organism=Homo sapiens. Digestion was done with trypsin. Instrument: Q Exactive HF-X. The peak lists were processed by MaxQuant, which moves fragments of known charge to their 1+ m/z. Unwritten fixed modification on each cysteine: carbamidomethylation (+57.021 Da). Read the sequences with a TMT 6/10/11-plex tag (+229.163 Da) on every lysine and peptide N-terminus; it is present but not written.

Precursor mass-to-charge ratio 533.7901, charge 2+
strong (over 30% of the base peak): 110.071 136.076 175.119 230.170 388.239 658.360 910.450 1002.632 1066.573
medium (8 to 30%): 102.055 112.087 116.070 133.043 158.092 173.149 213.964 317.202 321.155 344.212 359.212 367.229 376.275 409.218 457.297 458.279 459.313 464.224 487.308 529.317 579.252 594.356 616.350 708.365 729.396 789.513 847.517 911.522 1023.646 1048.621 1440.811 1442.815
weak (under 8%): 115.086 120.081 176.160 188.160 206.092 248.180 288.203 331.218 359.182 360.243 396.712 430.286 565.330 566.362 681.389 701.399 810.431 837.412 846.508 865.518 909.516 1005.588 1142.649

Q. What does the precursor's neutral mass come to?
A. With 1.00728 as the proton mass, (m/z − 1.00728) × 2 = 1065.566 Da.

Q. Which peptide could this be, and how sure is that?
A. EVAEAYR (prob. 95%)

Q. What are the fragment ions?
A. 175.119: y1, 409.218: y3, 708.365: y6, 359.212: b1, 458.279: b2, 529.317: b3, 658.360: b4, 729.396: b5, 158.092: y1-NH3, 321.155: y2-NH3, 331.218: a1, 430.286: a2, 701.399: a5, 1066.573: p, 102.055: Imm-E, 112.087: Imm-R-NH3, 136.076: Imm-Y, 230.170: intact tag

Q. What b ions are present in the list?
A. b1, b2, b3, b4 and b5.